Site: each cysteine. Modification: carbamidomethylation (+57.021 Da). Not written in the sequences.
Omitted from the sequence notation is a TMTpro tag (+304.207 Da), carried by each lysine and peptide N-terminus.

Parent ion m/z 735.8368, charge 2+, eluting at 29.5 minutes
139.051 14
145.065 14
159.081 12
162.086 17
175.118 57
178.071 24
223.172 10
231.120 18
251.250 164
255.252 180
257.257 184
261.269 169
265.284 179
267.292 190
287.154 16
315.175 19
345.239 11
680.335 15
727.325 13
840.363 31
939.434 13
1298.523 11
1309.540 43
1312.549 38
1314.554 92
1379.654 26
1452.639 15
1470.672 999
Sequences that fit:
#1 ASGCCVQNDR 90%
Elemental formula: C50[13C]7H96N18[15N]2O21S2; Calculated mass: 1469.6676 Da; Explained intensity: 44%; Bond coverage: 4 of 9; From protein: Inactive rhomboid protein (Rhbdf2, A0A8C2QEV3); Protein positions: 467-476; Species: Cricetulus griseus; Order not fixed by the main ion series: A1-C4, Q7-D9
What each peak is:
| m/z | ion |
|---|---|
| 175.118 | y1 |
| 680.335 | b4 |
| 840.363 | b5 |
| 939.434 | b6 |
| 727.325 | prec-NH3 2+ |
| 1470.672 | prec |

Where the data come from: The sample comes from Cricetulus griseus. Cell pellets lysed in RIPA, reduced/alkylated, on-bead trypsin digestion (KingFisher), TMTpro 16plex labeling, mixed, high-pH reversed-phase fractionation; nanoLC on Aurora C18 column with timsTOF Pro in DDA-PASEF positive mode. Sample details: run type: fraction series; strain: CHO-K1 GS; material: cells; extract: tryptic peptides, high pH reversed-phase fraction; fraction: fraction 1. Digestion: trypsin. MS/MS acquired on timsTOF Pro.